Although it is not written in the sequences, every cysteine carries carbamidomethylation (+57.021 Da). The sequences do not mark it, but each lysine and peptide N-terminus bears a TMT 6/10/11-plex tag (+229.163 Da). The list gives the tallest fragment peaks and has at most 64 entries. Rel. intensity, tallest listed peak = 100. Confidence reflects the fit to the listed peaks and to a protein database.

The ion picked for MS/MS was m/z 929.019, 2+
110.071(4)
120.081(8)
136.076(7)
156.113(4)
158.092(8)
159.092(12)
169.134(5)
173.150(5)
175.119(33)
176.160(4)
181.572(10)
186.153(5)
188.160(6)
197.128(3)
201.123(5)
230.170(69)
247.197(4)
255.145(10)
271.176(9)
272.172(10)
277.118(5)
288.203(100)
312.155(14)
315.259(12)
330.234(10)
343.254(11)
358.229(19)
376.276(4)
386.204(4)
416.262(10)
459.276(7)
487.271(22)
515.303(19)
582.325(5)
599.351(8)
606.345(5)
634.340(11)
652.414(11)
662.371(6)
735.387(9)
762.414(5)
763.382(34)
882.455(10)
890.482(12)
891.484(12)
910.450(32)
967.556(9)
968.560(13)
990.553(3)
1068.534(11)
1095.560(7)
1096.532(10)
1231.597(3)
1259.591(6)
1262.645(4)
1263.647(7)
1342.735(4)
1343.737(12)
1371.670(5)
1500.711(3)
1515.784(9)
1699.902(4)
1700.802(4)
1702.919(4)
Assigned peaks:
  230.170 intact tag
  175.119 y1
  515.303 b3
  315.259 a1
  891.484 b6 iso1
  890.482 b6
  343.254 b1
  652.414 y6
  272.172 y2
  255.145 y2-NH3
  967.556 y9
  120.081 imm. F
  158.092 y1-NH3
  662.371 b4
  1342.735 y12
  1262.645 b10
Rank 1: IGDFIDVSEGPLIPR
Assignment confidence: 0.99
PTMs: only the fixed ones | Calculated mass: 1856.0247 Da | Bond coverage: 8 of 14 | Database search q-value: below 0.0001 | Taxon: Mus musculus | Residues whose order the peaks leave open: G2-D3, I5-D6, V7-E9, P11-I13
Looks chimeric with: QEFEFWYPVDLR [z=2] - y2 288.203, b2 487.271, y5 599.351, b3 634.340, y6 762.414, b4 763.382, b5 910.450, y8 1095.560, b6 1096.532, b7 1259.591, y10 1371.670, y11 1500.711

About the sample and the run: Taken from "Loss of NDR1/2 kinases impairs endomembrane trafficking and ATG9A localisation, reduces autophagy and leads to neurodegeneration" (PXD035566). The biological material was derived from Mus musculus. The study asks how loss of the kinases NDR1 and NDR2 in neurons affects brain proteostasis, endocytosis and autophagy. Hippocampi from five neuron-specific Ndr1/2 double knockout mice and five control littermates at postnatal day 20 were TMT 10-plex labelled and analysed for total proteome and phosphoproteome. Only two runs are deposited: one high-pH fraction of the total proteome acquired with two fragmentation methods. Conditions of this sample: strain: C57BL/6J background; material: hippocampus; time: postnatal day 20; extract: total proteome (phospho-enrichment flow-through), high-pH reversed-phase fraction; tmt mix: 5 control and 5 Ndr1/2 double knockout hippocampi; fraction: high-pH fraction 4. The protease here was trypsin. Acquired on Orbitrap Eclipse with HCD.